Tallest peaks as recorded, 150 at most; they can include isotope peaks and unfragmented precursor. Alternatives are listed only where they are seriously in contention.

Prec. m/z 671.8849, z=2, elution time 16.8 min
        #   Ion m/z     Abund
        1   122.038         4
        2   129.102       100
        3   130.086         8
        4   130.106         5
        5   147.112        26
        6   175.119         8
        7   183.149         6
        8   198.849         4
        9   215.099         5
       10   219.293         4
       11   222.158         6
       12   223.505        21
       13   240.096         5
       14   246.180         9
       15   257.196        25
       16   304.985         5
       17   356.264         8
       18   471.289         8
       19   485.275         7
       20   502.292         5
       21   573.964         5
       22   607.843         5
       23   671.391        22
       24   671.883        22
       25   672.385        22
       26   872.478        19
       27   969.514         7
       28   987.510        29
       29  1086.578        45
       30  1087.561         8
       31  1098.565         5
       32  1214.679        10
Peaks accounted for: y1-H2O at 129.10, y1-NH3 at 130.09, y1-H2O iso1 at 130.11, y1 at 147.11, y2 at 246.18, b2 at 257.20, b3 at 356.26, b4 at 471.29, b8++ at 485.28, y4 at 502.29, y10++ at 607.84, p++ at 671.88, p++ iso1 at 672.39, y7 at 872.48, y8-H2O at 969.51, y8 at 987.51, y9 at 1086.58, y10 at 1214.68
Possible sequences:
#1 KKVDELQQQVK: 0.99
Theoretical neutral mass: 1341.7616 Da | Explained intensity: 77% | Bonds covered: 8 of 10 | Protein: Golgin subfamily A member 5 (Golga5, Q9QYE6) | Protein positions: 403-413 | Protein's organism: Mus musculus | Neutral mass: 1341.755 Da

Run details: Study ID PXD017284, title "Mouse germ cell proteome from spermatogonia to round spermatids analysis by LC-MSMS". Taxonomy: Mus musculus. Sample details: material: male germ cells; fraction: fraction 2. Protease: trypsin. Measured on Q Exactive HF (HCD).